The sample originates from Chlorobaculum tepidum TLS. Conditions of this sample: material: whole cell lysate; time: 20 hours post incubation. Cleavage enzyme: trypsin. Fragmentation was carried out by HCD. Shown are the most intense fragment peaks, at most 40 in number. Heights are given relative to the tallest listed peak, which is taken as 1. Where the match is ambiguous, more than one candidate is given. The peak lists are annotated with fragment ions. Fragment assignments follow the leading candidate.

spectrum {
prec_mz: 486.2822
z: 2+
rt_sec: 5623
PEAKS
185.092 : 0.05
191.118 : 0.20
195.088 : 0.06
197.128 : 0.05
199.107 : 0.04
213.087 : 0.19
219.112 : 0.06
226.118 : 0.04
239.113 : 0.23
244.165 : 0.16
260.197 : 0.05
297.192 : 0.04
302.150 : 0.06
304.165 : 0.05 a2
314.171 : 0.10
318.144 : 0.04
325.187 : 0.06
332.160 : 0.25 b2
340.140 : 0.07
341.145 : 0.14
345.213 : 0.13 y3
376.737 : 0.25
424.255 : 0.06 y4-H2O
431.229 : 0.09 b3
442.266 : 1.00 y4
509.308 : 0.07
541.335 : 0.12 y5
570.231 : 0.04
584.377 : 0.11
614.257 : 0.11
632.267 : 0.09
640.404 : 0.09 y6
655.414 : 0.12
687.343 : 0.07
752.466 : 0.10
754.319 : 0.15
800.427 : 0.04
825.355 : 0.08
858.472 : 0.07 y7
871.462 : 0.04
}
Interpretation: LW[+31.9898]VVPPTK
Reliability: high
Calculated mass: 970.5488 Da
Precursor mass error: +1.1 ppm
Intensity explained: 39%
Precursor neutral mass: 970.550 Da